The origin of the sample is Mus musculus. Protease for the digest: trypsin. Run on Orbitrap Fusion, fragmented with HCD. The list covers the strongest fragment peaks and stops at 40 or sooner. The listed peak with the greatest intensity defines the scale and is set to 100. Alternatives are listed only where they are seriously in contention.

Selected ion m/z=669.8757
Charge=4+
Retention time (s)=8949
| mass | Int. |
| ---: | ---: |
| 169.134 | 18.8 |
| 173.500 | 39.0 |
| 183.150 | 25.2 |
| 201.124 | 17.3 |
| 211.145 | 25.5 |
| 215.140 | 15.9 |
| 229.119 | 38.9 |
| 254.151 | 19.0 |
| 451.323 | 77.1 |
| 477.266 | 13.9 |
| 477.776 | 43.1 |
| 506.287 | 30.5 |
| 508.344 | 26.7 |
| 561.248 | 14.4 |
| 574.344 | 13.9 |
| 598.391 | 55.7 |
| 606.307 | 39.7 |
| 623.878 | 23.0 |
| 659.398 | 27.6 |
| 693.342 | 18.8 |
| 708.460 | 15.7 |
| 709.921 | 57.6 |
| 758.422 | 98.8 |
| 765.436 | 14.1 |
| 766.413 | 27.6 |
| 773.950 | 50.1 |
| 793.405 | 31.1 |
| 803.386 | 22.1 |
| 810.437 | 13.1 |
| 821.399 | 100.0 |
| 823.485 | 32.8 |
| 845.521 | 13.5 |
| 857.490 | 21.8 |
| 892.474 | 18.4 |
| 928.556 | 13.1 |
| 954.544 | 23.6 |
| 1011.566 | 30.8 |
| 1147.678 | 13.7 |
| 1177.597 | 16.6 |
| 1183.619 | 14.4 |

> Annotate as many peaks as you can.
{"451.323": "y_1", "1147.678": "y_7", "574.344": "y_7^2", "623.878": "y_8^2", "659.398": "y_9^2", "709.921": "y_10^2", "773.950": "y_11^2", "823.485": "y_12^2", "928.556": "y_14^2", "477.266": "b_2", "606.307": "b_3", "693.342": "b_4", "821.399": "b_5", "765.436": "y_11-17^2", "803.386": "b_5-18", "793.405": "a_5", "183.150": "int PL-28", "201.124": "int VT", "211.145": "int PL", "229.119": "int ID"}

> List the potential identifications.
(tmtpro)-N(deam)GESQPLVQTAVTNIDRPK(tmtpro) (95%)

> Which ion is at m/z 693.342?
m/z 693.342 = b_4; the first 4 residues (NGES), charge 1+.

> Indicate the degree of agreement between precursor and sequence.
Referenced to the computed m/z of 669.8758, the error is -0.1 ppm.

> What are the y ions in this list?
y1, y7, y8, y9, y10, y11, y12 and y14.